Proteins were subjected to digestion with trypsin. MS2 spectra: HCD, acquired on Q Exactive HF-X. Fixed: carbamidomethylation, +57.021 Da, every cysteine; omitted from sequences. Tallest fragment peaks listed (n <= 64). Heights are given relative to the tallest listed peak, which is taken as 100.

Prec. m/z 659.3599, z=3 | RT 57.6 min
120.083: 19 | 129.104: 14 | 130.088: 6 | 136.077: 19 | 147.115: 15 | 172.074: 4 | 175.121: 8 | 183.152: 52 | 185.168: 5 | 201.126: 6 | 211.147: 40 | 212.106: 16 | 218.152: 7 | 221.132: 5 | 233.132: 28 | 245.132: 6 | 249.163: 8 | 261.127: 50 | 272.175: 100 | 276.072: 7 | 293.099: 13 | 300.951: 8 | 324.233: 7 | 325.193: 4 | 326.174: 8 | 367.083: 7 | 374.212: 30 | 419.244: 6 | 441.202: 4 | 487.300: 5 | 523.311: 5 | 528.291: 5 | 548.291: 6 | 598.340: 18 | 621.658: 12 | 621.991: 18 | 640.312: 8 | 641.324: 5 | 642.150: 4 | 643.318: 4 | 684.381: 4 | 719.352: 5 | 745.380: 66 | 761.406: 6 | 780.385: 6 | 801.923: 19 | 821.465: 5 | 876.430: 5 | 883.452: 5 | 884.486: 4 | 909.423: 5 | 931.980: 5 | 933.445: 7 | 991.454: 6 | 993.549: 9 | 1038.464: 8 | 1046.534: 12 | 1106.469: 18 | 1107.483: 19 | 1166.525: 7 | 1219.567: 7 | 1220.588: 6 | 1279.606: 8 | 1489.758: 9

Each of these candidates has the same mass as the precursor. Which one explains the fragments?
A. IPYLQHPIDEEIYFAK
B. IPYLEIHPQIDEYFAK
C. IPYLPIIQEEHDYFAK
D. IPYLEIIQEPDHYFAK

Selected: C, IPYLPIIQEEHDYFAK.

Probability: 90%
Peak labels:
120.083: imm(F)
129.104: y1-H2O
130.088: y1-NH3
136.077: imm(Y)
147.115: y1
183.152: a2
201.126: y2-NH3
211.147: b2
218.152: y2
233.132: internal-PY-CO
261.127: internal-PY
324.233: internal-LPI
374.212: b3
487.300: b4
528.291: y4
621.658: y15³⁺
621.991: y15³⁺ 13C
640.312: y10²⁺
643.318: y5
745.380: y12²⁺
780.385: y6
801.923: y13²⁺
883.452: y14²⁺
909.423: y7
931.980: y15²⁺
1038.464: y8
1166.525: y9
1279.606: y10
1489.758: y12